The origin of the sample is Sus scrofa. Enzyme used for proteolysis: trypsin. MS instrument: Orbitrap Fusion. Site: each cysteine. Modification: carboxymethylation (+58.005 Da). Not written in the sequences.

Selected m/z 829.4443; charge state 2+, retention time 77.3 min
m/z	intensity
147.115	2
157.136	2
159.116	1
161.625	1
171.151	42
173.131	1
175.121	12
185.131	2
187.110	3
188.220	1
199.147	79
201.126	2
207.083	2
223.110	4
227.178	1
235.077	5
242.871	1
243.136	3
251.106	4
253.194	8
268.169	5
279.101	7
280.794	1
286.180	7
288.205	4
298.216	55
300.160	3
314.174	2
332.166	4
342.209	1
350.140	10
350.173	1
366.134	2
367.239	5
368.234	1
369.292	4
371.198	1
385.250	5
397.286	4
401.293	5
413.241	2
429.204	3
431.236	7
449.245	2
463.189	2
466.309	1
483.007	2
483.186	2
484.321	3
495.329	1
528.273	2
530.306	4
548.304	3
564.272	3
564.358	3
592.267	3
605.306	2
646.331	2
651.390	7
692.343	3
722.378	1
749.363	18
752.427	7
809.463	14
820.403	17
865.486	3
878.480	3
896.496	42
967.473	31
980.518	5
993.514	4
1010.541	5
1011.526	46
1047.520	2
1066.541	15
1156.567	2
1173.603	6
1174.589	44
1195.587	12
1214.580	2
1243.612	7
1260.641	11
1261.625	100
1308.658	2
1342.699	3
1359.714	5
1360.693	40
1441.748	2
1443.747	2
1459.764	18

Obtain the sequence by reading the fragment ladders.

Neutral mass 1656.874 Da (precursor m/z 829.4443, 2+).

y-ion ladder, read starting at the C-terminus, from H2O plus a proton (19.018):
y1 175.121: +156.103 = R
y2 288.205: +113.084 = L/I
y3 401.293: +113.088 = L/I
y4 564.358: +163.065 = Y
y5 651.390: +87.032 = S
y7 809.463: +158.073 = a gap that may be A + S, or G + T (this step gives no order)
y8 896.496: +87.033 = S
y9 1011.526: +115.030 = a gap consistent with D
y10 1174.589: +163.063 = Y
y11 1261.625: +87.036 = S
y12 1360.693: +99.068 = V
y13 1459.764: +99.071 = V
What is left from the last y ion to MH+: 198.12 = a gap that may be P + T, or V + V (this step gives no order)

Starting from a proton (1.007), the b series reads from the N-terminus:
b2 199.147: +198.140 = a gap consistent with V + V
b3 298.216: +99.069 = V
b4 397.286: +99.070 = V
b5 484.321: +87.035 = S

That gives [198.140 Da]VVSY[115.030 Da]S[158.073 Da]SYLLR; these steps do not settle the rest. I and L are not distinguished.

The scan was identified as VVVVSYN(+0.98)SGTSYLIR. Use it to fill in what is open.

198.140 = VV (calculated 198.137)
115.030 = N(+0.98) (calculated 115.027)
158.073 = GT (calculated 158.069)
Whole peptide: calculated 1656.872 Da, measured 1656.874.

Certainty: very strong
Peak annotations:
m/z 159.116: internal VS-CO
m/z 171.151: a2
m/z 175.121: y1
m/z 187.110: internal VS
m/z 199.147: b2
m/z 223.110: internal SY-CO
m/z 227.178: internal LI
m/z 251.106: internal SY
m/z 268.169: internal VVS-H2O
m/z 279.101: internal YN(+0.98)
m/z 286.180: internal VVS
m/z 288.205: y2
m/z 298.216: b3
m/z 332.166: internal VSY-H2O
m/z 350.173: internal VSY
m/z 366.134: internal SYN(+0.98)
m/z 369.292: a4
m/z 385.250: internal VVVS
m/z 397.286: b4
m/z 401.293: y3
m/z 449.245: internal VVSY
m/z 466.309: b5-H2O
m/z 484.321: b5
m/z 564.358: y4
m/z 651.390: y5
m/z 809.463: y7
m/z 878.480: y8-H2O
m/z 896.496: y8
m/z 993.514: y9-H2O
m/z 1011.526: y9
m/z 1174.589: y10
m/z 1243.612: y11-H2O
m/z 1261.625: y11
m/z 1360.693: y12
m/z 1441.748: y13-H2O
m/z 1459.764: y13